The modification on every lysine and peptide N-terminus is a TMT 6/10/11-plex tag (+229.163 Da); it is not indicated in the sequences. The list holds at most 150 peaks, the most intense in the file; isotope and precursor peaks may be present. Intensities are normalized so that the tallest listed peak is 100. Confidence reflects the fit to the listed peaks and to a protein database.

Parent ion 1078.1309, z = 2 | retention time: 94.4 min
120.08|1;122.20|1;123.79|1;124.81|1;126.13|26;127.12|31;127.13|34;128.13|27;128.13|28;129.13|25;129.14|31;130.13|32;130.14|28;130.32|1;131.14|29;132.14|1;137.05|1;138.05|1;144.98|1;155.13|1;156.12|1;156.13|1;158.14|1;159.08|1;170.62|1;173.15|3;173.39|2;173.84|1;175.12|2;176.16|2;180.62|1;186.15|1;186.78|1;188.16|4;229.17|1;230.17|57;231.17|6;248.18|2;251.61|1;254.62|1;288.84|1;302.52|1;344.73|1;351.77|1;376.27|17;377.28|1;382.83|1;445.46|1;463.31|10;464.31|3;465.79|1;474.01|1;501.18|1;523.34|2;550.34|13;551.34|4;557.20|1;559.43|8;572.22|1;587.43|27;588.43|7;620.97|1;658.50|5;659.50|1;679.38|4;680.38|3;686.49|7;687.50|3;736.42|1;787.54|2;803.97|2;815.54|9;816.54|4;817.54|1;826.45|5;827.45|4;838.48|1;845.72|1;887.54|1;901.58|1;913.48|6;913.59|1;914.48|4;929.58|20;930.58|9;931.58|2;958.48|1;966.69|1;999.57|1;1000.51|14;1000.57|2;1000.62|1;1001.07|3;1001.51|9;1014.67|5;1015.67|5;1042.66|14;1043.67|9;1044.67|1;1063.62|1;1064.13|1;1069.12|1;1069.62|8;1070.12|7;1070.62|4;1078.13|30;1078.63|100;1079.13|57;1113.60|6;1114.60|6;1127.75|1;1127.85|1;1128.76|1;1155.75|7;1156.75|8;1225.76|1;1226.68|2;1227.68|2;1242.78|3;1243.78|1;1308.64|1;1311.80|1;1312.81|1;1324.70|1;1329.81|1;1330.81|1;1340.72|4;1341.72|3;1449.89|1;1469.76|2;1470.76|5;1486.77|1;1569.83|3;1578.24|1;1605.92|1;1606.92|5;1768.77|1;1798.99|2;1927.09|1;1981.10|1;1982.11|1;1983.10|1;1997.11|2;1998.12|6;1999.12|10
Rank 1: KVENIISSFESSK, 0.99
Modified residues: only the fixed ones | Monoisotopic mass: 2154.2505 Da | Precursor mass error: -1.5 ppm | Matched intensity: 72% | Backbone bonds with an ion: 12 of 12 | From protein: Ankyrin 2, isoform U (Ank2, M9MRX4) | Protein positions: 1774-1786 | Neutral mass: 2154.247 Da | Residues the ladder does not order: none
Fragment matches: [(120.08, "immonium F"), (126.13, "reporter ion"), (127.12, "reporter ion"), (127.13, "reporter ion"), (128.13, "reporter ion"), (128.13, "reporter ion"), (129.13, "reporter ion"), (129.14, "reporter ion"), (130.13, "reporter ion"), (130.14, "reporter ion"), (131.14, "reporter ion"), (132.14, "reporter ion isotope"), (230.17, "intact tag"), (231.17, "intact tag isotope"), (376.27, "y1"), (377.28, "y1 isotope"), (463.31, "y2"), (464.31, "y2 isotope"), (550.34, "y3"), (551.34, "y3 isotope"), (559.43, "a1"), (587.43, "b1"), (588.43, "b1 isotope"), (658.50, "a2"), (659.50, "a2 isotope"), (679.38, "y4"), (680.38, "y4 isotope"), (686.49, "b2"), (687.50, "b2 isotope"), (787.54, "a3"), (815.54, "b3"), (816.54, "b3 isotope"), (817.54, "b3 2nd isotope"), (826.45, "y5"), (827.45, "y5 isotope"), (901.58, "a4"), (913.48, "y6"), (914.48, "y6 isotope"), (929.58, "b4"), (930.58, "b4 isotope"), (931.58, "b4 2nd isotope"), (1000.51, "y7"), (1014.67, "a5"), (1015.67, "a5 isotope"), (1042.66, "b5"), (1043.67, "b5 isotope"), (1044.67, "b5 2nd isotope"), (1069.12, "p-H2O++"), (1069.62, "p-NH3++"), (1070.12, "p-NH3++ isotope"), (1070.62, "p-NH3++ 2nd isotope"), (1078.13, "p++"), (1113.60, "y8"), (1114.60, "y8 isotope"), (1127.75, "a6"), (1128.76, "a6 isotope"), (1155.75, "b6"), (1156.75, "b6 isotope"), (1226.68, "y9"), (1227.68, "y9 isotope"), (1242.78, "b7"), (1243.78, "b7 isotope"), (1311.80, "b8-H2O"), (1312.81, "b8-H2O isotope"), (1329.81, "b8"), (1330.81, "b8 isotope"), (1340.72, "y10"), (1341.72, "y10 isotope"), (1469.76, "y11"), (1605.92, "b10")]

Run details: Organism: Drosophila melanogaster. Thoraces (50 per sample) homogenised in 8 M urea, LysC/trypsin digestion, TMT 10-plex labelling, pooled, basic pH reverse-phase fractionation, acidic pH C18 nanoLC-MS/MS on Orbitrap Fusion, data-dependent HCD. The sample: run type: fraction series; strain: w1118; material: thorax (skeletal muscle), male; mixed conditions: age 1 week and 8 weeks; fraction: 4. Peptides were produced with trypsin as the protease. The fragmentation method was HCD, and the measurements were made on Orbitrap Fusion.